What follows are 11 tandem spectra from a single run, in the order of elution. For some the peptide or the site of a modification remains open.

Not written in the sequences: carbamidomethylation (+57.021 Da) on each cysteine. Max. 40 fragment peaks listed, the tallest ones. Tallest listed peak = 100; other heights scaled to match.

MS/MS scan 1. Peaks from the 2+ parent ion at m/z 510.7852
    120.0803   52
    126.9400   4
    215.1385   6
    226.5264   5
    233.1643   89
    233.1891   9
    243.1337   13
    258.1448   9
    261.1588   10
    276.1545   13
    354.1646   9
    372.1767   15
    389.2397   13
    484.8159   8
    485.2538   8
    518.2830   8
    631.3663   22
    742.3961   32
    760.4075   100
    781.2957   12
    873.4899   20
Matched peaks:
  120.0803 F immonium
  215.1385 internal IE-CO
  233.1643 a2
  243.1337 internal IE
  258.1448 y2-H2O
  261.1588 b2
  276.1545 y2
  354.1646 internal EIE-H2O
  372.1767 internal EIE
  389.2397 y3
  518.2830 y4
  631.3663 y5
  742.3961 y6-H2O
  760.4075 y6
  873.4899 y7
Proposed peptide: FIEIEIEK, 0.99
Monoisotopic mass: 1019.5539 Da
Matched intensity: 90%
Taxon: Staphylococcus aureus

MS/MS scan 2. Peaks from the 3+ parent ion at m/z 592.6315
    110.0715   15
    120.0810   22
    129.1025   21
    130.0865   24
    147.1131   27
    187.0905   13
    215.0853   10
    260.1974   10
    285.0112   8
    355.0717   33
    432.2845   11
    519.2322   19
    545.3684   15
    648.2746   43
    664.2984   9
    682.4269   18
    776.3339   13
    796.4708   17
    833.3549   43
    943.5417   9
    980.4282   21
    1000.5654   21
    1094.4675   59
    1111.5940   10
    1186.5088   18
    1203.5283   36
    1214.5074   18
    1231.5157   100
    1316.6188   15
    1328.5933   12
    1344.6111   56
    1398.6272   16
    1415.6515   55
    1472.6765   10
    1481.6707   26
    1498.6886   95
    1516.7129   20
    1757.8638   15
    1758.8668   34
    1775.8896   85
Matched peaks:
  110.0715 H immonium
  120.0810 F immonium
  129.1025 y1-H2O
  130.0865 y1-NH3
  147.1131 y1
  260.1974 y2
  432.2845 y4
  519.2322 b4
  545.3684 y5
  648.2746 b5
  664.2984 b11-NH3++
  682.4269 y6
  776.3339 b6
  796.4708 y7
  833.3549 b7
  943.5417 y8
  980.4282 b8
  1000.5654 y9
  1094.4675 b9
  1111.5940 y10-NH3
  1203.5283 a10
  1214.5074 b10-NH3
  1231.5157 b10
  1316.6188 a11
  1344.6111 b11
  1398.6272 b12-NH3
  1415.6515 b12
  1498.6886 b13-H2O
  1516.7129 b13
  1775.8896 precursor
Proposed peptide: M(+15.99)LE(-18.01)FEQGFNHLATLK, 0.65 / M(+15.99)LEFE(-18.01)QGFNHLATLK, 0.25
The fragments leave the site open.

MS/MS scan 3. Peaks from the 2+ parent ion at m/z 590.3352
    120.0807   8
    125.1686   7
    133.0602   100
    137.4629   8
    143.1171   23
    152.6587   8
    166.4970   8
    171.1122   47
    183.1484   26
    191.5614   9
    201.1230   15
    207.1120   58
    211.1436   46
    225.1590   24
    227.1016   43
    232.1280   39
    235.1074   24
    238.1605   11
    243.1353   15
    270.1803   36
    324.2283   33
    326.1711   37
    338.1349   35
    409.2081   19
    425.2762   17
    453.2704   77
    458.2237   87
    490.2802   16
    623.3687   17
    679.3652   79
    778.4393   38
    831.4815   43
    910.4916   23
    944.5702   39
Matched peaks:
  133.0602 y1
  143.1171 a2
  171.1122 b2
  232.1280 y2
  270.1803 b3
  324.2283 internal PII
  326.1711 internal PEV
  453.2704 internal PIIE
  458.2237 y4
  679.3652 internal PIIEPE
  910.4916 y8
Proposed peptide: GLVPIIEPEVN, 0.99
Monoisotopic mass: 1178.6547 Da
Matched intensity: 52%
Taxon: Staphylococcus aureus

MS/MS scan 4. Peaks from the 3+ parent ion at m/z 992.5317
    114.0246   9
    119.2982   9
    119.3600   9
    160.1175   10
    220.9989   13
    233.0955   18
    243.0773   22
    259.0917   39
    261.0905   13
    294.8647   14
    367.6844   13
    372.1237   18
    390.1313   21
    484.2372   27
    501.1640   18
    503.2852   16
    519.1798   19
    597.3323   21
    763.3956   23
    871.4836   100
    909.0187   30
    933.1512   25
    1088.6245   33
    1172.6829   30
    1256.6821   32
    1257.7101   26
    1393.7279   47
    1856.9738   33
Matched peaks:
  233.0955 a2
  243.0773 b2-H2O
  259.0917 internal EE
  261.0905 b2
  372.1237 b3-H2O
  390.1313 b3
  484.2372 internal PTK(+42.01)D
  501.1640 b4-H2O
  503.2852 y4
  519.1798 b4
  871.4836 y7
  1172.6829 y23++
  1256.6821 y12
  1393.7279 y13
Proposed peptide: EMEEIGLSTGLPLVLHGGTGIPTK(+42.01)DIQK, 0.40

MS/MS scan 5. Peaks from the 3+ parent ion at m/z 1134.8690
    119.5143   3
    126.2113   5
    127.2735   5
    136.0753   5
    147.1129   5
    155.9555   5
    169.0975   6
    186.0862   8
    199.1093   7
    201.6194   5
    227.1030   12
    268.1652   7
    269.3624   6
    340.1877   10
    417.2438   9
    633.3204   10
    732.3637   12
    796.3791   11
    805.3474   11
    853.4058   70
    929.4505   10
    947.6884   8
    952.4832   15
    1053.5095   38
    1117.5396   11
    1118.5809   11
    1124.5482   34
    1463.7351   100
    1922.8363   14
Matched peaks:
  136.0753 Y immonium
  147.1129 y1
  169.0975 internal PA
  186.0862 b2
  227.1030 internal EP
  268.1652 internal PAV
  340.1877 internal PEL
  417.2438 y4
  633.3204 y6
  732.3637 y14++
  796.3791 y7
  853.4058 y8
  929.4505 b9-H2O
  952.4832 y9
  1053.5095 y10
  1124.5482 y11
  1463.7351 y14
  1922.8363 b18-NH3
Proposed peptide: GQAAEVDYIGMPAVCFTEPELATVGYSEAQAK, 0.90
Monoisotopic mass: 3401.5796 Da
Matched intensity: 83%

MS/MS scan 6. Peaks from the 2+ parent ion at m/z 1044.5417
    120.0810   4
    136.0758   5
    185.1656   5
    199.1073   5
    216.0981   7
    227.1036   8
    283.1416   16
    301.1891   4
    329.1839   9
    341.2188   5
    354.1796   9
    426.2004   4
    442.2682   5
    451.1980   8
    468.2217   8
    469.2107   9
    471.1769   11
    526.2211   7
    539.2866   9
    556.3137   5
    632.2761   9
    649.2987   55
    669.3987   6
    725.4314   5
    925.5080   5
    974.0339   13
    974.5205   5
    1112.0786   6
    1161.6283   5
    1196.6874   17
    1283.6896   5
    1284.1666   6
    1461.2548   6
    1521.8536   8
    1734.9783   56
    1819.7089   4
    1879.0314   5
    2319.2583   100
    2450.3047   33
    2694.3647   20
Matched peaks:
  136.0758 Y immonium
  216.0981 b3
  283.1416 internal PGQ
  301.1891 a4
  329.1839 b4
  341.2188 internal IIN
  354.1796 internal PGQA
  442.2682 b5
  468.2217 internal PGQAN
  539.2866 b6-NH3
  556.3137 b6
  632.2761 y6-NH3
  649.2987 y6
  669.3987 b7
  925.5080 b10-NH3
Proposed peptide: SGAIINLSSVVGAVGNPGQANY, 0.90
Monoisotopic mass: 2087.0647 Da
Matched intensity: 31%
Taxon: Staphylococcus aureus

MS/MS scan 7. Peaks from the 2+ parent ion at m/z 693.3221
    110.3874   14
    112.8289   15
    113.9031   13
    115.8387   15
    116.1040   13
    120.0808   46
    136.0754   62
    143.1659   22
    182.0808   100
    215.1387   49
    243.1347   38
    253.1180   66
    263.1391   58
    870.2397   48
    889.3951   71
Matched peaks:
  136.0754 Y immonium
  182.0808 y1
  215.1387 a2
  243.1347 b2
  253.1180 y2
  889.3951 b8
Proposed peptide: ELVDEVGM(+15.99)LMAY, 0.70 / ELVDEVGMLM(+15.99)AY, 0.05
The fragments leave the site open.

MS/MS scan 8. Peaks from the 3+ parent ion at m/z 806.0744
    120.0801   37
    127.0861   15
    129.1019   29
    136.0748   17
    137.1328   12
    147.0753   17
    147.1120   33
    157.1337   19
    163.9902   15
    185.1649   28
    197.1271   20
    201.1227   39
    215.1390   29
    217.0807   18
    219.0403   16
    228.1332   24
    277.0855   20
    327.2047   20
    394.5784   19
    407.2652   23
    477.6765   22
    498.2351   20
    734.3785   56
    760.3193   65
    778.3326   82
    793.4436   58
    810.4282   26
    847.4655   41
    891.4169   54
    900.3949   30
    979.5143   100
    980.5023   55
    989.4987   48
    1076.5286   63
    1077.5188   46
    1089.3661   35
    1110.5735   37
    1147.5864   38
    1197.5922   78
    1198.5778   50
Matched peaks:
  120.0801 F immonium
  129.1019 y1-H2O
  147.1120 y1
  277.0855 b2
  407.2652 y3
  760.3193 b7-H2O
  778.3326 b7
  793.4436 y7
  810.4282 y15-H2O++
  891.4169 b8
  979.5143 y9
  1197.5922 y11
Proposed peptide: M(+15.99)ETVETAIITISMGEGISEIFK picked at isotope +1, 0.90
Monoisotopic mass: 2414.1961 Da
Matched intensity: 42%
Taxon: Staphylococcus aureus

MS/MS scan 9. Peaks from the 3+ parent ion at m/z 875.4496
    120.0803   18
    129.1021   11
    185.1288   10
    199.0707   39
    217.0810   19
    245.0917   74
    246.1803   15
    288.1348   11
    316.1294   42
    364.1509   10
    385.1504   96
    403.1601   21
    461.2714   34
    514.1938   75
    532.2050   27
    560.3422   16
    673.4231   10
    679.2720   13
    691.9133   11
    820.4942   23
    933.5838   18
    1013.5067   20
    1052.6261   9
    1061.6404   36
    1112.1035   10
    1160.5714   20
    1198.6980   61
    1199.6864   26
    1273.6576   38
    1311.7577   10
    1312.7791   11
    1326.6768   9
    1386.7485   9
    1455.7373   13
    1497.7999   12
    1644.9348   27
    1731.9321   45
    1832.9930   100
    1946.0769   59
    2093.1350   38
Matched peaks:
  120.0803 F immonium
  129.1021 y1-H2O
  185.1288 internal AL
  199.0707 internal SE-H2O
  217.0810 internal SE
  245.0917 b2
  246.1803 y2
  288.1348 a3
  316.1294 b3
  364.1509 internal SEF
  385.1504 b4-H2O
  403.1601 b4
  461.2714 y4
  514.1938 b5-H2O
  532.2050 b5
  560.3422 y5
  673.4231 y6
  679.2720 b6
  691.9133 y12++
  820.4942 y7
  933.5838 y8
  1061.6404 y9
  1198.6980 y10
  1644.9348 y14
  1731.9321 y15
  1832.9930 y16
  1946.0769 y17
  2093.1350 y18
Proposed peptide: FN(-17.03)ASEFLTSFDALHQLFIVSQVK, 0.75

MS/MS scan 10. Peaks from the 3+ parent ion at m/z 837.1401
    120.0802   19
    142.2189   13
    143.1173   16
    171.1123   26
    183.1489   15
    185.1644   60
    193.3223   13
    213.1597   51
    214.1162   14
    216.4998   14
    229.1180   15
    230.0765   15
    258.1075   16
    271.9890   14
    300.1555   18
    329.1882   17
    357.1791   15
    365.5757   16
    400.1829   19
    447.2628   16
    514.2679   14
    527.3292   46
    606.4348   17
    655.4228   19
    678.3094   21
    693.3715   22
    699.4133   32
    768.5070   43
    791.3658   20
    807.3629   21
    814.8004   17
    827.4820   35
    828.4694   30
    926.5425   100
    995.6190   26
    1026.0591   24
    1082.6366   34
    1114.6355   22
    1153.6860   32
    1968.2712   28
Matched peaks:
  120.0802 F immonium
  357.1791 internal QDI
  678.3094 b6
  699.4133 y6
  827.4820 y7
  926.5425 y8
  1114.6355 b10
  1153.6860 y10
Proposed peptide: ISSFQDILPLLEQVVQSNRPIL, 0.90
Monoisotopic mass: 2508.3952 Da
Matched intensity: 27%

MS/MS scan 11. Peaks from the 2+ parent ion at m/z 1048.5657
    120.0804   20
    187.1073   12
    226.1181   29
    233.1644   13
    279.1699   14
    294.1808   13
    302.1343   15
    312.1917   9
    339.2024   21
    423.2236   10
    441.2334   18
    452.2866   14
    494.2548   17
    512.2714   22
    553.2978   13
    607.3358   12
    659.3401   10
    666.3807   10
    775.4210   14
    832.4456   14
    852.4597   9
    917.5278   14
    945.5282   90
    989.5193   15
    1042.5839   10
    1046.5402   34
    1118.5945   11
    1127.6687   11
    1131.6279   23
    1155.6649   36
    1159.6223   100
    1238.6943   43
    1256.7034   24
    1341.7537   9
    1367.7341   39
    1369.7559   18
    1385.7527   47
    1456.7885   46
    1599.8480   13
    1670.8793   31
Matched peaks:
  120.0804 F immonium
  187.1073 a2
  279.1699 y2
  294.1808 internal PLT-H2O
  302.1343 internal TEA
  312.1917 internal PLT
  339.2024 internal PQI
  441.2334 internal PLTE
  452.2866 internal PQII
  512.2714 internal PLTEA
  553.2978 b5
  659.3401 internal PLTEAF
  666.3807 b6
  775.4210 internal PQIIWH
  852.4597 b7
  989.5193 b8
  1046.5402 b9
  1131.6279 a10
  1159.6223 b10
  1369.7559 b12
  1599.8480 b14
  1670.8793 b15
Proposed peptide: DVPQIIWHGLPLTEAFLF, 0.99
Monoisotopic mass: 2095.1142 Da
Matched intensity: 48%
Taxon: Staphylococcus aureus

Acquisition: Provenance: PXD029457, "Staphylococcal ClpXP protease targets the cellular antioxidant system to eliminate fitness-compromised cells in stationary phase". The sample analysed here came from Staphylococcus aureus. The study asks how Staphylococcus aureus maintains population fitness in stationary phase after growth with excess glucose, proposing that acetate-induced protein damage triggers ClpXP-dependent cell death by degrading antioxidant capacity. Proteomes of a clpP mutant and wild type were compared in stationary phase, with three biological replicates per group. The digesting enzyme was trypsin. Source instrument: Orbitrap Fusion Lumos.